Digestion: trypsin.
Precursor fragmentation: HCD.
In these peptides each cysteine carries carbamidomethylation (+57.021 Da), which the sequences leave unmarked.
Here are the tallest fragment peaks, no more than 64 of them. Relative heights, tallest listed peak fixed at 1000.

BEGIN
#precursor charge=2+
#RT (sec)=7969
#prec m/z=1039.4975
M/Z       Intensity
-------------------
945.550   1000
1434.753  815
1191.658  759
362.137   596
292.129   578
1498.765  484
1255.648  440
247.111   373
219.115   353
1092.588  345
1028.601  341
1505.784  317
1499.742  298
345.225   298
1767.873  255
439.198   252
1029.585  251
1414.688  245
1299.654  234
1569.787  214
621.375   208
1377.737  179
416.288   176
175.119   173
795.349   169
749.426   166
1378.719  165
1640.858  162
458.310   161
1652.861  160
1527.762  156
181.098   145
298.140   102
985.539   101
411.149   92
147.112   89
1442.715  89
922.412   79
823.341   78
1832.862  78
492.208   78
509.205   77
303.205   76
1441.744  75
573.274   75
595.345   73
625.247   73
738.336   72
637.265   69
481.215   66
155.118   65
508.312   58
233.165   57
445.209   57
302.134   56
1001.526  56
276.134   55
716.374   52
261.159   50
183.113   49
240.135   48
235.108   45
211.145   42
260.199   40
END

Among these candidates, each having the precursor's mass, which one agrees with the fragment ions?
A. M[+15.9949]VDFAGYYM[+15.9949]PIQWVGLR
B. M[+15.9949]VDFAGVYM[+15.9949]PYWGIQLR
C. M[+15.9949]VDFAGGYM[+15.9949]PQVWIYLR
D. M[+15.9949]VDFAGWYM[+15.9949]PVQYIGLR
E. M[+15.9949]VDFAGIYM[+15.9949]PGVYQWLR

M[+15.9949]VDFAGWYM[+15.9949]PVQYIGLR, candidate D. Count the b and y ions that match: 9 for A, 8 for B, 8 for C, 16 for D and 8 for E.

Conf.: 99%
Fragment assignments:
175.119	y1
183.113	b2-CH4SO
219.115	a2
247.111	b2
276.134	internal FAG
292.129	internal QY
298.140	b3-CH4SO
345.225	y3
362.137	b3
445.209	b4-CH4SO
458.310	y4
509.205	b4
621.375	y5
637.265	b6
749.426	y6
795.349	a7
823.341	b7
922.412	b8-CH4SO
945.550	y8
1092.588	y9
1191.658	y10-CH4SO
1255.648	y10
1377.737	y11-CH4SO
1434.753	y12-CH4SO
1441.744	y11
1498.765	y12
1505.784	y13-CH4SO
1569.787	y13
1652.861	y14-CH4SO
1767.873	y15-CH4SO